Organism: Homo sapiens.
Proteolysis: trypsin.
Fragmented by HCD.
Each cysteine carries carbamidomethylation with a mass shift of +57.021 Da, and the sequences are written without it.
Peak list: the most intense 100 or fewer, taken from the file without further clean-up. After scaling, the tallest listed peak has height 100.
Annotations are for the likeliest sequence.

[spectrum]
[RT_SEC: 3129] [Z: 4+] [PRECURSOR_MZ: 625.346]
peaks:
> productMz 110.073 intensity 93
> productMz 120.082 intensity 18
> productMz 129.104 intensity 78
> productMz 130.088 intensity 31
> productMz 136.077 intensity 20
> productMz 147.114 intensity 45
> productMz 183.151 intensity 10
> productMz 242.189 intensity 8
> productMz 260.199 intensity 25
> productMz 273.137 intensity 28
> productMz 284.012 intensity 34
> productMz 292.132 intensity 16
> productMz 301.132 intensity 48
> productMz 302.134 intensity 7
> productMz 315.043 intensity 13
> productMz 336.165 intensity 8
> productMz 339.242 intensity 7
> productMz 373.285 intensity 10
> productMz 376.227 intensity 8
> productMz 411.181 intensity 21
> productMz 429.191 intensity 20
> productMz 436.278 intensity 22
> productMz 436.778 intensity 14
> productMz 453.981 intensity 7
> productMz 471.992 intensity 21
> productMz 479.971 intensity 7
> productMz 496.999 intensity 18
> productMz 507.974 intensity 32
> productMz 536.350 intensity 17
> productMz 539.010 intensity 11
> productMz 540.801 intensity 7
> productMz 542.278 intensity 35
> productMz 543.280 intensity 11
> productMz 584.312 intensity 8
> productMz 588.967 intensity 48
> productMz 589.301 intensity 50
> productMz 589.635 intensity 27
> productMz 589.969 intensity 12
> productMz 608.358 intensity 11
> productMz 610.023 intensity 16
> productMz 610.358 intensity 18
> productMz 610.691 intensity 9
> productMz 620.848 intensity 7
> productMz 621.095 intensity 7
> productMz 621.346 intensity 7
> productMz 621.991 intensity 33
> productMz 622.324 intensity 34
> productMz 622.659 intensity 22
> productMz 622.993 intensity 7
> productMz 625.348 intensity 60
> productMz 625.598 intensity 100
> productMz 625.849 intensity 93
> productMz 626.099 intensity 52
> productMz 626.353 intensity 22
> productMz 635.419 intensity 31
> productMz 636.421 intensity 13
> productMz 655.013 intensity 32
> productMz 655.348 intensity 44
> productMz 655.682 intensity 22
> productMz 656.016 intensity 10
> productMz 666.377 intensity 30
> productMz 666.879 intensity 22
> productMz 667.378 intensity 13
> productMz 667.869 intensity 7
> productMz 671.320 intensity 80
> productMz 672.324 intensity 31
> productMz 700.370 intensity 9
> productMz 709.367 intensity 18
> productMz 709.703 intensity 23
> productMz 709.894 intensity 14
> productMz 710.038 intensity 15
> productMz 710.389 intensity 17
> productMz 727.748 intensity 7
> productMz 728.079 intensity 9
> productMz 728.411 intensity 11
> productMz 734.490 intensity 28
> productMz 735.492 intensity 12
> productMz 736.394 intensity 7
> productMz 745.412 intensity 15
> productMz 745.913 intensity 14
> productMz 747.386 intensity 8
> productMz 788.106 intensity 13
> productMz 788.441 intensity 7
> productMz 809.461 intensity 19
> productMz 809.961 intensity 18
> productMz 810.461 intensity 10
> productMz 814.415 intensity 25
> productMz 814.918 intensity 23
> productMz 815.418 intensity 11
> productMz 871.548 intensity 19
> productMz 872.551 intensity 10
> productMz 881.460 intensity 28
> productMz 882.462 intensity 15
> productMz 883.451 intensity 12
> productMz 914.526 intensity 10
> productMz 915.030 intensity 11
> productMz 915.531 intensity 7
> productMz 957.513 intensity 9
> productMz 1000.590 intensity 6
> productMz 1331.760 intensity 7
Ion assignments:
* 147.11 = y1
* 260.20 = y2
* 373.29 = y3
* 536.35 = y4
* 635.42 = y5
* 734.49 = y6
* 871.55 = y7
* 436.28 = y7^2
* 1000.59 = y8
* 1331.76 = y11
* 666.38 = y11^2
* 709.89 = y12^2
* 745.41 = y13^2
* 809.46 = y14^2
* 914.53 = y16^2
* 610.02 = y16^3
* 301.13 = b2
* 429.19 = b3
* 542.28 = b4
* 671.32 = b5
* 336.17 = b5^2
* 881.46 = b7
* 540.80 = b9^2
* 584.31 = b10^2
* 814.42 = b14^2
* 588.97 = b15^3
* 621.99 = b16^3
* 655.01 = b17^3
* 709.37 = b18^3
* 129.10 = y1-H2O
* 130.09 = y1-NH3
* 242.19 = y2-H2O
* 411.18 = b3-H2O
* 273.14 = a2
* 620.85 = p-H2O^4
* 621.10 = p-NH3^4
* 625.35 = p^4
* 292.13 = internal YQ
* 339.24 = internal PLK
* 376.23 = internal VYL
* 110.07 = imm. H
* 120.08 = imm. F
* 136.08 = imm. Y
* 302.13 = b2 M+1
* 436.78 = y7^2 M+1
* 543.28 = b4 M+1
* 589.30 = b15^3 M+1
* 589.64 = b15^3 M+2
* 589.97 = b15^3 M+3
* 610.36 = y16^3 M+1
* 610.69 = y16^3 M+2
* 621.35 = p-NH3^4 M+1
* 622.32 = b16^3 M+1
* 622.66 = b16^3 M+2
* 622.99 = b16^3 M+3
* 625.60 = p^4 M+1
* 625.85 = p^4 M+2
* 626.10 = p^4 M+3
* 636.42 = y5 M+1
* 655.35 = b17^3 M+1
* 655.68 = b17^3 M+2
* 656.02 = b17^3 M+3
* 666.88 = y11^2 M+1
* 667.38 = y11^2 M+2
* 672.32 = b5 M+1
* 709.70 = b18^3 M+1
* 710.04 = b18^3 M+2
* 710.39 = y12^2 M+1
* 735.49 = y6 M+1
* 745.91 = y13^2 M+1
* 809.96 = y14^2 M+1
* 810.46 = y14^2 M+2
* 814.92 = b14^2 M+1
* 815.42 = b14^2 M+2
* 872.55 = y7 M+1
* 882.46 = b7 M+1
* 915.03 = y16^2 M+1
* 915.53 = y16^2 M+2
Peptide: HYQIEPLKASPSFEHVVYLLK, probability 99%
Formula: C119H180N28O31 | Theoretical neutral mass: 2497.3369 Da | Source protein: Disintegrin and metalloproteinase domain-containing protein 30 (ADAM30, Q9UKF2) | Residues whose order the peaks leave open: H1-Y2, P6-L7, P11-F13